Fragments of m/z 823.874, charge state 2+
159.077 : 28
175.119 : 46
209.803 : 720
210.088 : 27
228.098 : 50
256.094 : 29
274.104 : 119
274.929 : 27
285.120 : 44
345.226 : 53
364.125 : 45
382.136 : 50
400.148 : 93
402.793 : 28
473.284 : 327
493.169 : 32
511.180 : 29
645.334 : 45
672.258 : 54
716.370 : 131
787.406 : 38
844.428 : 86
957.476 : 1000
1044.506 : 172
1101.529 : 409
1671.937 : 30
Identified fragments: 175.119 y1, 345.226 y3, 473.284 y4, 645.334 y6, 716.370 y7, 787.406 y8, 844.428 y9, 957.476 y10, 1044.506 y11, 1101.529 y12, 228.098 b3-H2O, 285.120 b4-H2O, 400.148 b5-H2O, 672.258 b8-H2O, 159.077 TG internal, 256.094 TGD-H2O internal, 274.104 TGD internal
Putative peptide: GSTGDQGSP[Oxidation]GAAGDQGLR
Estimated confidence: 90%
Molecular formula: C63H103N23O29; Matched intensity: 73%; Cleavages seen: 10 of 17; Neutral mass: 1645.733 Da

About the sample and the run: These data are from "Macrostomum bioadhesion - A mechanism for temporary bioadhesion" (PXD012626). Biological source: Macrostomum lignano. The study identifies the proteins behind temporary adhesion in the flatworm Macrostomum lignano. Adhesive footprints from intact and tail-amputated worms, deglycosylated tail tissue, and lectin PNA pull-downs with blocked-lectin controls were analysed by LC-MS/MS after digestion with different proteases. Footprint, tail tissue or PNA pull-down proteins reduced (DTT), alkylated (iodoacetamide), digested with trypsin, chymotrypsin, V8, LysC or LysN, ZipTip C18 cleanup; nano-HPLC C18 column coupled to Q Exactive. The sample: strain: DV1; material: tail tissue; extract: deglycosylated. The proteins were cleaved with trypsin. Acquisition: HCD on Q Exactive.